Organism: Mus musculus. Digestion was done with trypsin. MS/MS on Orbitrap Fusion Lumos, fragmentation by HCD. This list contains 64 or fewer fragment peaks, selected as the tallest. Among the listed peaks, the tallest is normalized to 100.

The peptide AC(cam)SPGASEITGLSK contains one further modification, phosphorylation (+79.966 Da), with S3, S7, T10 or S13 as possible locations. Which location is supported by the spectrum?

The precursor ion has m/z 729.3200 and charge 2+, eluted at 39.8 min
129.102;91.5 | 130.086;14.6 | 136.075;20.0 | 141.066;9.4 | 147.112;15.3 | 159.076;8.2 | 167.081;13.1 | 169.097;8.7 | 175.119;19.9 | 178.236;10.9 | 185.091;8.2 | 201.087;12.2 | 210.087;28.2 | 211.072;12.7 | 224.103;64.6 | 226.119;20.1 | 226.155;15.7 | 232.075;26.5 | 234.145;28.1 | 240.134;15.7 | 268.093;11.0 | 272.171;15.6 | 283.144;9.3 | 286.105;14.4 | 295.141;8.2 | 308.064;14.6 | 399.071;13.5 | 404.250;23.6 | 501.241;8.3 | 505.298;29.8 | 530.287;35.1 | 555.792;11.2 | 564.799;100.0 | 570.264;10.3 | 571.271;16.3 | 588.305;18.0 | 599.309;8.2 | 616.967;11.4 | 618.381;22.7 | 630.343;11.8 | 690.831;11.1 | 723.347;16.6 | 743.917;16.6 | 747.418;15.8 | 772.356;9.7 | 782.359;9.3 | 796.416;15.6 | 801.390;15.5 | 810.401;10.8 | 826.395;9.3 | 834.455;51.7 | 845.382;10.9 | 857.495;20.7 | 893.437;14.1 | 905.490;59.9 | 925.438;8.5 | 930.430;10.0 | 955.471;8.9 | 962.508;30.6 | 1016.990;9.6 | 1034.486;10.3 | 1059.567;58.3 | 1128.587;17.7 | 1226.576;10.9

The modification is located at S3, i.e. AC(cam)S(ph)PGASEITGLSK. S3 fits y8 at 834.455, y9 at 905.490 and y11 at 1059.567; the alternative, S7, fails to. When tested against y8 at 834.455, y9 at 905.490 and y11 at 1059.567, the placement at S3 holds and the placement at T10 does not. What is seen for y8 at 834.455, y9 at 905.490 and y11 at 1059.567 fits S3 and does not fit S13.

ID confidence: 99%
Peak identities:
y1-H2O	129.102
y1-NH3	130.086
AS-H2O internal	141.066
y1	147.112
AS internal	159.076
PGA internal	226.119
b2	232.075
y2	234.145
b3	399.071
y4	404.250
y5	505.298
y11 2+	530.287
y12-H3PO4 2+	564.799
y6	618.381
y7	747.418
y8	834.455
y9	905.490
y10	962.508
y11	1059.567
y12-H3PO4	1128.587
y12	1226.576